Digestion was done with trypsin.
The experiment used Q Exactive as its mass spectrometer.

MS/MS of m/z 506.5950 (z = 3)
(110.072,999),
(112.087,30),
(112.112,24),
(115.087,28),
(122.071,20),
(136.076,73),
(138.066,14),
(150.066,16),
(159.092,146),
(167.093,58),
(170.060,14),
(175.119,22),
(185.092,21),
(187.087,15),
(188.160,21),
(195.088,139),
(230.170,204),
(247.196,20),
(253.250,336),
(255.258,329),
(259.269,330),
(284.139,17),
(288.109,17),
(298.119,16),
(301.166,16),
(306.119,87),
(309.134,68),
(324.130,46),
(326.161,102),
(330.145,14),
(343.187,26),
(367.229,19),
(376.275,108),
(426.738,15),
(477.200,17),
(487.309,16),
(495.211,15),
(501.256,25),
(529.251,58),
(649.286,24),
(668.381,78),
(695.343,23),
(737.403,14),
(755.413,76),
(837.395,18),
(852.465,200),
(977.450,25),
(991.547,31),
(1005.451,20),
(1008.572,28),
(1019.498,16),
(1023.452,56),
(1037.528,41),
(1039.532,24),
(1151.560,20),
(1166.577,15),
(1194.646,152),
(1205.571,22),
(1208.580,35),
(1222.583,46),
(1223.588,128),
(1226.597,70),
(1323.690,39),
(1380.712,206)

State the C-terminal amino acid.
Lysine, symbol K.

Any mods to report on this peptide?
Affirmative: a TMT 6/10/11-plex tag on K10.

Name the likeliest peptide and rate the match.
- HGEWRPSYEK[TMT6plex] (near certain)

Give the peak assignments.
110.07 [immonium H] | 112.09 [immonium R-NH3] | 136.08 [immonium Y] | 159.09 [immonium W] | 167.09 [a2] | 185.09 [internal PS] | 195.09 [b2] | 230.17 [cleaved tag] | 306.12 [b3-H2O] | 324.13 [b3] | 343.19 [internal WR] | 376.28 [y1] | 426.74 [y5^2] | 477.20 [internal PSYE] | 487.31 [y2-H2O] | 529.25 [internal GEWR] | 649.29 [b5-NH3] | 668.38 [y3] | 737.40 [y4-H2O] | 755.41 [y4] | 852.47 [y5] | 991.55 [y6-NH3] | 1008.57 [y6] | 1194.65 [y7] | 1323.69 [y8] | 1380.71 [y9]

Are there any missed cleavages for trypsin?
Zero.

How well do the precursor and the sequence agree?
Referenced to the computed m/z of 506.5948, the error is +0.4 ppm.